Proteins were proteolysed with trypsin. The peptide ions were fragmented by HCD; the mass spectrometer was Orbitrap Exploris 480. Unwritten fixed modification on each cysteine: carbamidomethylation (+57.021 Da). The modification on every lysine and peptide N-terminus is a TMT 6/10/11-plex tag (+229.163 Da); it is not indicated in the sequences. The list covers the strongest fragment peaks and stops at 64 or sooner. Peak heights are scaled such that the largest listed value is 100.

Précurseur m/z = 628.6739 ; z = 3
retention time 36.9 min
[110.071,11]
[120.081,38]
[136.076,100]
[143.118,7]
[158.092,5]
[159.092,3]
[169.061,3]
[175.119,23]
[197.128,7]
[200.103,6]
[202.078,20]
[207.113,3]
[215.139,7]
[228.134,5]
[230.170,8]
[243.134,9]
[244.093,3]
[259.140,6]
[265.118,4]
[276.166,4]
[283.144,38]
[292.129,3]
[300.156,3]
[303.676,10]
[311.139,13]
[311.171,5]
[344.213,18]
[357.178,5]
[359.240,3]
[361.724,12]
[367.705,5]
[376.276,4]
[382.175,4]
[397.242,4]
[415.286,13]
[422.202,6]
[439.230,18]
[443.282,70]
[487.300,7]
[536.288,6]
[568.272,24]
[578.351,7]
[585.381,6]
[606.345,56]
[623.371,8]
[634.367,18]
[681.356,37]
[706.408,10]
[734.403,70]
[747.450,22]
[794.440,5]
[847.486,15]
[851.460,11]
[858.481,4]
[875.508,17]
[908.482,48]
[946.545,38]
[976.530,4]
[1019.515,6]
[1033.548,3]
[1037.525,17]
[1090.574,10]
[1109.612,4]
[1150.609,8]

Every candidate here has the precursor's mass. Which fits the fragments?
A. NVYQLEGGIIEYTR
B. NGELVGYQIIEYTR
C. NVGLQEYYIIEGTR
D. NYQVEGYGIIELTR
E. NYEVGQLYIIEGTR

Answer: A

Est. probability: 99%
Peak annotations: 136.076 Y immonium | 158.092 y1-NH3 | 175.119 y1 | 215.139 LE-CO internal | 228.134 GGI internal | 230.170 tag ion | 243.134 LE internal | 244.093 EGG internal | 259.140 y2-NH3 | 265.118 YT internal | 276.166 y2 | 292.129 YQ internal | 300.156 LEG internal | 344.213 b1 | 357.178 LEGG internal | 415.286 a2 | 422.202 y3-NH3 | 439.230 y3 | 443.282 b2 | 568.272 y4 | 578.351 a3 | 606.345 b3 | 681.356 y5 | 706.408 a4 | 734.403 b4 | 794.440 y6 | 847.486 b5 | 851.460 y7 | 908.482 y8 | 976.530 b6 | 1019.515 y9-H2O | 1033.548 b7 | 1037.525 y9 | 1090.574 b8 | 1150.609 y10